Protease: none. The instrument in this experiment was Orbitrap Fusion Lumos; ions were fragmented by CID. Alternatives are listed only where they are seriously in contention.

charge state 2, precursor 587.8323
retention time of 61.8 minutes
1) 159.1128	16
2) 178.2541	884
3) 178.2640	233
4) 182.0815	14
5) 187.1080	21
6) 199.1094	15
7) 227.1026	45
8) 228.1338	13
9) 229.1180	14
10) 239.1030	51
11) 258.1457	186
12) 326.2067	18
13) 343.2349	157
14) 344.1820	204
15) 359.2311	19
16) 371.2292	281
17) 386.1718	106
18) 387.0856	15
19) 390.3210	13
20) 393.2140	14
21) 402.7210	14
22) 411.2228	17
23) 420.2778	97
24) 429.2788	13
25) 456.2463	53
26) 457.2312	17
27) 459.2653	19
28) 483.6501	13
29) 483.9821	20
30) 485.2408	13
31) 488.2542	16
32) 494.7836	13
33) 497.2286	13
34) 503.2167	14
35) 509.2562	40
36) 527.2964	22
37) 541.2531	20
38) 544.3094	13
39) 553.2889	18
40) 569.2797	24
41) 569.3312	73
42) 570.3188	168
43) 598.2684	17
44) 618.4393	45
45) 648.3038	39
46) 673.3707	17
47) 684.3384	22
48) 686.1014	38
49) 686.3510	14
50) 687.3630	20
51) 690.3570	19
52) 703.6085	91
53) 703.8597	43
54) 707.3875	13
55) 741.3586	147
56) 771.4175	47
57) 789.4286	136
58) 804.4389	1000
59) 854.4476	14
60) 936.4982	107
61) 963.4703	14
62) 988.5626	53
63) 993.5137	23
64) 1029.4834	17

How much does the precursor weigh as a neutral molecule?
By the relation M = (m/z − 1.00728) × 2, M is 1173.650 Da.

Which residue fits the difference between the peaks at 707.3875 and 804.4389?
The gap amounts to 97.0514; the matching residue is proline (P) at residue mass 97.0528.

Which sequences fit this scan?
SVAIPGFTINR (confidence 99%)

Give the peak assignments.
[(159.1128, "a2"), (187.1080, "b2"), (258.1457, "b3"), (343.2349, "a4"), (371.2292, "b4"), (402.7210, "y7++"), (459.2653, "y8++"), (494.7836, "y9++"), (690.3570, "y6-NH3"), (707.3875, "y6"), (804.4389, "y7"), (988.5626, "y9")]
Looks chimeric with: ERLQYVFGY [z=2] - y1 182.0815, y2 239.1030, y3 386.1718, y4 485.2408, b4 527.2964, y5 648.3038, b6 789.4286, b7 936.4982, b8 993.5137